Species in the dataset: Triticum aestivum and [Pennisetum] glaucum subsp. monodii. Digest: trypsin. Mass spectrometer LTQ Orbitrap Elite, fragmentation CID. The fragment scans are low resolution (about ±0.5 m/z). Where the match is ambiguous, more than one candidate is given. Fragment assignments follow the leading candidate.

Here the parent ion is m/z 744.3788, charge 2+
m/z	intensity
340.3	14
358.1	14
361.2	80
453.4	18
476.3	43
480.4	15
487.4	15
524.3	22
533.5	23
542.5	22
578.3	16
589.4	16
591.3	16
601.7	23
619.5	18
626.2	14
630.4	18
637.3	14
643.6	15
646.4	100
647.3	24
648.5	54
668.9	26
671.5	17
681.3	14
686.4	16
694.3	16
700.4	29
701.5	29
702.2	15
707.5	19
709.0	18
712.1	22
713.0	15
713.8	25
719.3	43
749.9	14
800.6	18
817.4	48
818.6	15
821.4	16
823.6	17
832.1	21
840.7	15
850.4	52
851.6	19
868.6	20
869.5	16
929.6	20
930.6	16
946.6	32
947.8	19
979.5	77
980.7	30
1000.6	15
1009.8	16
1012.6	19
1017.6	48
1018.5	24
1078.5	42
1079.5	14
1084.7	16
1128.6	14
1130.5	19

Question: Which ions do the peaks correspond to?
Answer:
* 361.2 = y2
* 476.3 = y3
* 589.4 = y4
* 646.4 = y5
* 817.4 = y6
* 946.6 = y7
* 1017.6 = y8
* 1130.5 = y9
* 358.1 = b3
* 542.5 = b5
* 1012.6 = b9
* 340.3 = b3-H2O
* 524.3 = b5-H2O
* 647.3 = y5 iso1
* 1018.5 = y8 iso1

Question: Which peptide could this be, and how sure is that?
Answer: {"EEVLAEK[Carbamyl]GLDWR": 0.90}

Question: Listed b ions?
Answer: b3, b5 and b9.

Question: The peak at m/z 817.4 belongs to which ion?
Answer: m/z 817.4 is y6: the last 6 residues (KGLDWR), charge 1+.

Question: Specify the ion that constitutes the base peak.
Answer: The peak at m/z 646.4 comes from y5, that is, the last 5 residues (GLDWR), charge 1+.